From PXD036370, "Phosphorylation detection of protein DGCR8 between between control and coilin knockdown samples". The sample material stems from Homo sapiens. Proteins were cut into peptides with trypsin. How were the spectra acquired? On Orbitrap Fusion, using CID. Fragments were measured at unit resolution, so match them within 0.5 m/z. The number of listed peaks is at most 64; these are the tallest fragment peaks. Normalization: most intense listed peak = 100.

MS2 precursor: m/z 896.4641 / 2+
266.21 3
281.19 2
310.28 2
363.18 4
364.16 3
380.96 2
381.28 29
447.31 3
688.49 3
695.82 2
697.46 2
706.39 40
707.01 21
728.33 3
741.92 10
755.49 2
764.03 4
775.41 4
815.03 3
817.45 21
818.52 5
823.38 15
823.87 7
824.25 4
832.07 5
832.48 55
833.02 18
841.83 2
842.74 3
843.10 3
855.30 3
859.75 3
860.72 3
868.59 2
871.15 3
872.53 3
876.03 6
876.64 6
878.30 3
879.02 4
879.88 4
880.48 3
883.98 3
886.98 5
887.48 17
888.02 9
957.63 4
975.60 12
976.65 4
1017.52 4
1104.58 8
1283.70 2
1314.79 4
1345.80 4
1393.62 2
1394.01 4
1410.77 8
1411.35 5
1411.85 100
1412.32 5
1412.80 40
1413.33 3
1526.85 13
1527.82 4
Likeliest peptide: KHDPPLSSIPC(cam)LHYK - 99%
PTMs: carbamidomethylation on C11
Theoretical neutral mass: 1790.9138 Da
Precursor mass error: -0.1 ppm
Matched intensity: 63%
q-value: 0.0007
Source protein: Microprocessor complex subunit DGCR8 (DGCR8, Q8WYQ5)
Position in protein: 342-356
Taxon: Homo sapiens
What each peak is:
ion	m/z
y2	310.28
y3	447.31
y6	817.45
y8	1017.52
y9	1104.58
y11	1314.79
y12	1411.85
y12++	706.39
y13	1526.85
y13++	764.03
y14++	832.48
b2	266.21
b3	381.28
b6	688.49
b7	775.41
b9	975.60
b12	1345.80
b13++	741.92
b3-H2O	363.18
b9-H2O	957.63
b14++ or y14-H2O++	823.38
precursor-H2O++	887.48
y6 isotope	818.52
b9 isotope	976.65
y13 isotope	1527.82